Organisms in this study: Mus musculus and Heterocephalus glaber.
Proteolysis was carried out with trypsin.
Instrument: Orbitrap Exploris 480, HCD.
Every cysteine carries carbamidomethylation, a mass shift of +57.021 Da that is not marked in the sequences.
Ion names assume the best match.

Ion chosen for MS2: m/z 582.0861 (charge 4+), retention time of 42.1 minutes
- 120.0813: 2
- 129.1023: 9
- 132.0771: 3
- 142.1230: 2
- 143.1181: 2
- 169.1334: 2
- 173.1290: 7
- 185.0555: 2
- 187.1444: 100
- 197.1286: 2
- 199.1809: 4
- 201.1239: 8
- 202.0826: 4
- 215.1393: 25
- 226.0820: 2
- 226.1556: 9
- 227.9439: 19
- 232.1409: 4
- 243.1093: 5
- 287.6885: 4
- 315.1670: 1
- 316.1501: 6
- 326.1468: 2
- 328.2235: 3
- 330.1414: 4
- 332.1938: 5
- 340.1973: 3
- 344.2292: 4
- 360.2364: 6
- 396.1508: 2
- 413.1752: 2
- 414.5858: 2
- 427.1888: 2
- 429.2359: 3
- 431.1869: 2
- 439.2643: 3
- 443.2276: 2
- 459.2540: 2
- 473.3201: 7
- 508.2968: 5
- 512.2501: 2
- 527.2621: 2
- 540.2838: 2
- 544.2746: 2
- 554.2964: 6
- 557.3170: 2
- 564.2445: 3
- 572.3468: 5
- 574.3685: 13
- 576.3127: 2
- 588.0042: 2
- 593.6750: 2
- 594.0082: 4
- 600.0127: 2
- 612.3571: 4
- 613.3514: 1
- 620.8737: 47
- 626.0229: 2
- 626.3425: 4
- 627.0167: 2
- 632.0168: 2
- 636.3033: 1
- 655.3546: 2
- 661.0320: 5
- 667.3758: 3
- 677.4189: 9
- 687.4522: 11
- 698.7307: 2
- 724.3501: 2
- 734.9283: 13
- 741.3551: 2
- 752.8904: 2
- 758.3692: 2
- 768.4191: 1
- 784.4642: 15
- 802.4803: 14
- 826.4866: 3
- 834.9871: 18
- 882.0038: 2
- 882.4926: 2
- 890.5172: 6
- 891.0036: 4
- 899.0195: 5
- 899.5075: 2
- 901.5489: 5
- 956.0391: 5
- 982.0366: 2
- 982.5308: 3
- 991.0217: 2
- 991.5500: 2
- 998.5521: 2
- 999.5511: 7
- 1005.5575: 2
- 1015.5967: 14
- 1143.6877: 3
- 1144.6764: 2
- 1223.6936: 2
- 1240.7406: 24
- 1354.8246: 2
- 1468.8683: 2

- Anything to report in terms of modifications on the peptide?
  Modifications to report: none.

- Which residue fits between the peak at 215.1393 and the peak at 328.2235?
  Between the peaks lies a gap of 113.0842, matching leucine or isoleucine (L/I), for which the residue mass is 113.0841.

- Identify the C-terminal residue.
  Arginine, written R.

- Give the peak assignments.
  232.14 [y2]; 360.24 [y3]; 473.32 [y4]; 574.37 [y5]; 287.69 [y5++]; 687.45 [y6]; 344.23 [y6++]; 802.48 [y7]; 901.55 [y8]; 1015.60 [y9]; 508.30 [y9++]; 1143.69 [y10]; 572.35 [y10++]; 1240.74 [y11]; 620.87 [y11++]; 677.42 [y12++]; 734.93 [y13++]; 784.46 [y14++]; 834.99 [y15++]; 899.02 [y16++]; 956.04 [y17++]; 999.55 [y18++]; 215.14 [b2]; 328.22 [b3]; 698.73 [b19+++]; 612.36 [y11-NH3++]; 197.13 [b2-H2O]; 187.14 [a2]; 173.13 [internal-LS-CO]; 201.12 [internal-LS]; 202.08 [internal-SN]; 226.16 [internal-PK]; 243.11 [internal-NQ]; 315.17 [internal-LSN]; 316.15 [internal-TVD]; 330.14 [internal-SNQ]; 340.20 [internal-PKN]; 429.24 [internal-TVDI]; 431.19 [internal-SNQT]; 439.26 [internal-PKNV]; 443.23 [internal-LSNQ]; 554.30 [internal-PKNVD]; 667.38 [internal-PKNVDI]

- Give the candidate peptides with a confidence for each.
  TILSNQTVDIPKNVDITLKGR
Posterior probability: 0.99
Alternative assignments: none in contention

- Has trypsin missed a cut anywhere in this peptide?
  Uncut after K12 and K19; total 2.

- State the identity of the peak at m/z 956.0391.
  m/z 956.0391 is y17++: the last 17 residues (NQTVDIPKNVDITLKGR), charge 2+.